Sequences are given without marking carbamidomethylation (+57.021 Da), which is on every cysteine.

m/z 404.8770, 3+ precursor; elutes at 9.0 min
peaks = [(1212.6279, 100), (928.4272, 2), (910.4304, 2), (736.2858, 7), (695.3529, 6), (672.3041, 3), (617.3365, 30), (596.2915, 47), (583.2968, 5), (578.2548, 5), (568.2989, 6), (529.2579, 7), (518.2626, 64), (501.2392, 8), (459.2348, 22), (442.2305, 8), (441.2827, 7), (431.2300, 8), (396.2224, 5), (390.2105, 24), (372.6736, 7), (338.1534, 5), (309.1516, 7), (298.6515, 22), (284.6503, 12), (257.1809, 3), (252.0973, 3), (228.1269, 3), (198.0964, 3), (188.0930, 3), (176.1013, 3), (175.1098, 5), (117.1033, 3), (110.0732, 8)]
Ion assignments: 390.2105 y3 +SQR, 518.2626 y4 +Q, 617.3365 y5 +V, 928.4272 y8 +SSH, 459.2348 b4, 596.2915 b5 +H, 298.6515 b5^2, 695.3529 b6 +V, 910.4304 b8 +QS, 501.2392 y4-NH3, 257.1809 a2, 431.2300 a4, 568.2989 a5, 1212.6279 parent, 110.0732 immonium H
Shortlist:
1. RQSSHVQSQR [near certain, 99%]
Mods: none
Theoretical neutral mass: 1211.6119 Da
Intensity explained: 78%
Cleavages seen: 6 of 9
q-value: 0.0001

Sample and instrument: Digestion of the proteins employed trypsin.